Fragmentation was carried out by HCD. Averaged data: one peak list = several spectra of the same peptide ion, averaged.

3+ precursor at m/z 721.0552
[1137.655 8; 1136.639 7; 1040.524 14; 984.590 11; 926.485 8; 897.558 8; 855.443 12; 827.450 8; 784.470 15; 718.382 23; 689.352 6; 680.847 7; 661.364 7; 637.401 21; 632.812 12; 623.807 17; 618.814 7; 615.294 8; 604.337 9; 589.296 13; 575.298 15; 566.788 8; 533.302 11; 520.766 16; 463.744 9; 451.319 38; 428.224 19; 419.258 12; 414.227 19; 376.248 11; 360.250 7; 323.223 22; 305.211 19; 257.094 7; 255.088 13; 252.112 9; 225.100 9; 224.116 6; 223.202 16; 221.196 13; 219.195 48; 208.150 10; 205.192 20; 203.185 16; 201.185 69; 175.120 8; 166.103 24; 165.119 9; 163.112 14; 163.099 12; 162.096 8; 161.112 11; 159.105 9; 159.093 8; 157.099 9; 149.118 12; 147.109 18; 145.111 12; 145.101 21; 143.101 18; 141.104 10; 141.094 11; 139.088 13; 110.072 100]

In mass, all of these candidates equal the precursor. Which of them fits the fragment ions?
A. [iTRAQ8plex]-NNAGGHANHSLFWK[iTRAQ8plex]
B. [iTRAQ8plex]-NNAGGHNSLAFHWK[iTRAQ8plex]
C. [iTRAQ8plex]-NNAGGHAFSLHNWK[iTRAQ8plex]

[iTRAQ8plex]-NNAGGHANHSLFWK[iTRAQ8plex], choice A.

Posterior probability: 0.99
Annotated peaks: 110.072 Imm-H | 159.093 Imm-W | 224.116 int NH-CO | 225.100 int HS | 252.112 int NH | 305.211 intact tag | 419.258 b1 | 428.224 b6++ | 451.319 y1 | 463.744 b7++ | 520.766 b8++ | 533.302 b2 | 589.296 b9++ | 604.337 b3 | 623.807 b10-H2O++ | 632.812 b10++ | 637.401 y2 | 661.364 b4 | 680.847 b11-NH3++ | 689.352 b11++ | 718.382 b5 | 784.470 y3 | 827.450 a6 | 855.443 b6 | 897.558 y4 | 926.485 b7 | 984.590 y5 | 1040.524 b8